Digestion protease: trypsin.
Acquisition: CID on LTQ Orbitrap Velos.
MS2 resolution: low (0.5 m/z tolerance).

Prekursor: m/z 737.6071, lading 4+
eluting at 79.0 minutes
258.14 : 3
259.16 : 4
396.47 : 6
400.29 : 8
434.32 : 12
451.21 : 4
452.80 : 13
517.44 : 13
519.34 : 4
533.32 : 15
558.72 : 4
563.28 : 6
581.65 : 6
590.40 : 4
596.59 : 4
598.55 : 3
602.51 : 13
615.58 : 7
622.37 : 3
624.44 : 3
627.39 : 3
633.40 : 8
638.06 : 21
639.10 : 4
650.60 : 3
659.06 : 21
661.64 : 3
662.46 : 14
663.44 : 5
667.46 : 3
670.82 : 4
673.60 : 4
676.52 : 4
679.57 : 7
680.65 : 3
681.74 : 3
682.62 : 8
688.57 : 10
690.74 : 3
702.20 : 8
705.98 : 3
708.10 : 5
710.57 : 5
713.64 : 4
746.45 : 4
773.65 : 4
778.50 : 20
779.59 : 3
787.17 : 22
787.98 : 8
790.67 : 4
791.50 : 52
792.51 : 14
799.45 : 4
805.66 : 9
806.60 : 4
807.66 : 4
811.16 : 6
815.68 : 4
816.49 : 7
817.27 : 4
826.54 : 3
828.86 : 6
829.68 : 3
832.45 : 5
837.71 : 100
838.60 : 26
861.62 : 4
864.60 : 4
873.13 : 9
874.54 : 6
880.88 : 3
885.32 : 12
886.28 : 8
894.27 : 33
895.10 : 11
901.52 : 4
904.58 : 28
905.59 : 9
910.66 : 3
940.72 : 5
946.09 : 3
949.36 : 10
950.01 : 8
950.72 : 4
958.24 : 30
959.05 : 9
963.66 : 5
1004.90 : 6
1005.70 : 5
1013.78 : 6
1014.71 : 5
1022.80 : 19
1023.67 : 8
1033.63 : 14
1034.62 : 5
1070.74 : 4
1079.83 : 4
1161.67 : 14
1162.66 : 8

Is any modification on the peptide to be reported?
Yes, the following: an iTRAQ 8-plex tag on the N-terminus, oxidation on M13 and oxidation on M16.

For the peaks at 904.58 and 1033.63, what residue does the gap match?
The gap comes to 129.05. The residue that fits is glutamate (E), residue mass 129.04.

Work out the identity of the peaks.
400.29 → y3 +PQR
602.51 → y9++
659.06 → y10++ +L
787.17 → y12++ +QQ
837.71 → y13++ +T
894.27 → y14++ +L
958.24 → y15++ +Q
1022.80 → y16++ +E
434.32 → b1 +(+304.21)-E
533.32 → b2 +V
662.46 → b3 +E
791.50 → b4 +E
904.58 → b5 +L
452.80 → b5++
1033.63 → b6 +E
517.44 → b6++
1161.67 → b7 +Q
638.06 → b8++ +L
688.57 → b9++ +T
873.13 → b12++ +QQL
663.44 → b3 isotope
792.51 → b4 isotope
905.59 → b5 isotope
1034.62 → b6 isotope
1162.66 → b7 isotope

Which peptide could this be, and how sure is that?
(+304.21)-EVEELEQLTQQLM(+15.99)QDM(+15.99)EHPQR, almost certain

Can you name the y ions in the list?
y3, y9, y10, y12, y13, y14, y15 and y16.